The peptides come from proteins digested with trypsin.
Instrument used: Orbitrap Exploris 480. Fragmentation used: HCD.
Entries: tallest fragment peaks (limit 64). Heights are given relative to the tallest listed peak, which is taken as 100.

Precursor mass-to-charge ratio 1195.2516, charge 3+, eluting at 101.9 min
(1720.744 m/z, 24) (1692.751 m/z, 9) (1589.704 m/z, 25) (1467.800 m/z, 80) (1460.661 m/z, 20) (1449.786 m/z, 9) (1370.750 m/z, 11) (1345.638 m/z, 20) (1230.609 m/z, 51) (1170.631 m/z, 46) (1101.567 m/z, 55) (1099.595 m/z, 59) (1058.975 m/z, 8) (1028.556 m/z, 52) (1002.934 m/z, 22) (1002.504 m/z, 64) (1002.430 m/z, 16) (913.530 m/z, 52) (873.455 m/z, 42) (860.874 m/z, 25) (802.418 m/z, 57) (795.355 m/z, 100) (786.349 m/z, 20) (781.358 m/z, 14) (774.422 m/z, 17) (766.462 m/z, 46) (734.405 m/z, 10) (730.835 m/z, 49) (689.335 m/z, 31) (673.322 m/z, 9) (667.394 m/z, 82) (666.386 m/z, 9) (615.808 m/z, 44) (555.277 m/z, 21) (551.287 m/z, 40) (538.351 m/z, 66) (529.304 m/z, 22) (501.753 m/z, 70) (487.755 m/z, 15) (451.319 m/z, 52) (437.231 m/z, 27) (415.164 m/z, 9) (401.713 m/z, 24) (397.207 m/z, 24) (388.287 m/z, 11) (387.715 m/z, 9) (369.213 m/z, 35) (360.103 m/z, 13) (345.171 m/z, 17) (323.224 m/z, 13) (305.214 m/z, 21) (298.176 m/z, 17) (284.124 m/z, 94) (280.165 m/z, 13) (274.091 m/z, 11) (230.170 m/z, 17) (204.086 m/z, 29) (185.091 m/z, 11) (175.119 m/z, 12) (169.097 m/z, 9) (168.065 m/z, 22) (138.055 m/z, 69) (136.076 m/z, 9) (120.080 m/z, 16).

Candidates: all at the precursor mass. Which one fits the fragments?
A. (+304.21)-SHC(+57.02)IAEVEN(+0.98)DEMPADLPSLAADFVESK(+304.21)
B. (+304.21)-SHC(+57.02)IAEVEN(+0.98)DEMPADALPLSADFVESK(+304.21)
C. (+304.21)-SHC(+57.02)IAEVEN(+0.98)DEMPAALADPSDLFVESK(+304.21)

A, (+304.21)-SHC(+57.02)IAEVEN(+0.98)DEMPADLPSLAADFVESK(+304.21). The matched b and y ions number 34 for A, 29 for B and 26 for C.

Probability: 99%
Peak annotations: 120.080 Imm-F, 169.097 int. PA, 185.091 int. PS, 280.165 int. LPS-H2O, 284.124 int. PAD, 298.176 int. LPS, 305.214 intact tag, 345.171 b3²⁺, 360.103 int. EN(+0.98)D, 369.213 int. PSLA, 397.207 int. PADL, 401.713 b4²⁺, 415.164 int. MPAD, 437.231 b5²⁺, 451.319 y1, 501.753 b6²⁺, 529.304 b2, 538.351 y2, 551.287 b7²⁺, 555.277 int. PSLAAD, 615.808 b8²⁺, 667.394 y3, 673.322 b9²⁺, 689.335 b3, 730.835 b10²⁺, 734.405 y11²⁺, 766.462 y4, 774.422 a4, 786.349 b11-H2O²⁺, 795.355 b11²⁺, 802.418 b4, 860.874 b12²⁺, 873.455 b5, 913.530 y5, 1002.430 b15²⁺, 1002.504 b6, 1002.934 b15²⁺ isotope, 1028.556 y6, 1058.975 b16²⁺, 1099.595 y7, 1101.567 b7, 1170.631 y8, 1230.609 b8, 1345.638 b9, 1370.750 y10, 1449.786 y11-H2O, 1460.661 b10, 1467.800 y11, 1589.704 b11, 1692.751 a12, 1720.744 b12